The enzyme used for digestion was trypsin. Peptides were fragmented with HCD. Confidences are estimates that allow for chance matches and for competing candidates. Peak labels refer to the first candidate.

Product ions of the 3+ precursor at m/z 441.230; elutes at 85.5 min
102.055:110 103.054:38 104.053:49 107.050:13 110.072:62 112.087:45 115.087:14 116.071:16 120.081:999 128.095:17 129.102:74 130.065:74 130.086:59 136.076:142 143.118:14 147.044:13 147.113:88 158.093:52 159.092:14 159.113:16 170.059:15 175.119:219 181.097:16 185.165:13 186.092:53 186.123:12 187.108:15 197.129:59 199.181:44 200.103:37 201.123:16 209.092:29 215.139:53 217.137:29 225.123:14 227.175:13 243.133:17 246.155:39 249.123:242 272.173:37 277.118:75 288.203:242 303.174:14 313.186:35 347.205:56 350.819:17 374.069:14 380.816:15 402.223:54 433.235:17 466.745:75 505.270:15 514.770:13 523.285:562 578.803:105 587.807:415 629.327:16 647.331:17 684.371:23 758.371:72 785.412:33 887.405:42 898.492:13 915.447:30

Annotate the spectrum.
y1 +R 175.119; y2 +L 288.203; y5 +ETE 647.331; y6++ +R 402.223; y7++ +E 466.745; y8++ +L 523.285; y9++ +E 587.807; b2 +FE 277.118; y1-NH3 158.093; y5-H2O 629.327; y7-NH3 915.447; y8-NH3++ 514.770; y9-H2O++ 578.803; a2 249.123; internal EL-CO 215.139; internal EL-H2O 225.123; internal EL 243.133; imm E 102.055; imm R-NH3 112.087; imm F 120.081

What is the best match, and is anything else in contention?
FELERETELR
Estimated confidence: near certain, 99%